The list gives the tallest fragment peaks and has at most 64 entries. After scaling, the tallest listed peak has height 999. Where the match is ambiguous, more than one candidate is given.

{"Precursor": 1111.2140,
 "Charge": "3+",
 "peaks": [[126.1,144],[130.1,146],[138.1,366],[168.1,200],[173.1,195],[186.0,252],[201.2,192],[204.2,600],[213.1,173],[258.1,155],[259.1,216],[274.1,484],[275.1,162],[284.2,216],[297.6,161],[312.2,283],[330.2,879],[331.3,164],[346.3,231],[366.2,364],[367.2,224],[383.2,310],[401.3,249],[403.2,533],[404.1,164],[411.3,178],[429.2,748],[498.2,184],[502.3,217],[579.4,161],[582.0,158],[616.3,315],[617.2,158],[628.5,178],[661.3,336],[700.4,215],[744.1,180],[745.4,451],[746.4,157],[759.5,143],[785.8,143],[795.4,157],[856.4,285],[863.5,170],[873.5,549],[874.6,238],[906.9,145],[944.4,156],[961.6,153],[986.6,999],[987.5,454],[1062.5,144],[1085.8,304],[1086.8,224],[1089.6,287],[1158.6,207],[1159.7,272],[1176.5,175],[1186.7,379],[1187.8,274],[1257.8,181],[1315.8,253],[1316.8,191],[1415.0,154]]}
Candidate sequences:
  EEAVPEAS[Phospho]PVTQAGASVITVETVIQENVGAQK, 0.75
  EEAVPEASPVTQAGAS[Phospho]VITVETVIQENVGAQK, 0.10
  EEAVPEASPVTQAGASVIT[Phospho]VETVIQENVGAQK, 0.10
Organism: Homo sapiens
Fragment ions under the best match: {"138.1": "y2²⁺", "346.3": "y3", "403.2": "y4", "502.3": "y5", "616.3": "y6", "745.4": "y7", "873.5": "y8", "986.6": "y9", "1085.8": "y10", "1186.7": "y11", "1315.8": "y12", "1415.0": "y13", "259.1": "b2", "330.2": "b3", "429.2": "b4", "1089.6": "b10", "258.1": "y2-NH3", "856.4": "y8-NH3", "312.2": "b3-H2O", "411.3": "b4-H2O", "795.4": "b8-H3PO4", "401.3": "a4", "130.1": "y1-NH3 or b2²⁺", "404.1": "y4 M+1", "617.2": "y6 M+1", "746.4": "y7 M+1", "874.6": "y8 M+1", "987.5": "y9 M+1", "1086.8": "y10 M+1", "1187.8": "y11 M+1", "1316.8": "y12 M+1"}

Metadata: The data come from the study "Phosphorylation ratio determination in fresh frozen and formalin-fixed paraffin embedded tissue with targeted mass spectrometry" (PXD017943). This sample is of Homo sapiens origin. Recorded for this sample: material: fresh frozen brain tissue; clinical group: glioblastoma multiforme. What were the spectra measured on? Orbitrap Fusion Lumos. Fragment tolerance: 0.5 m/z.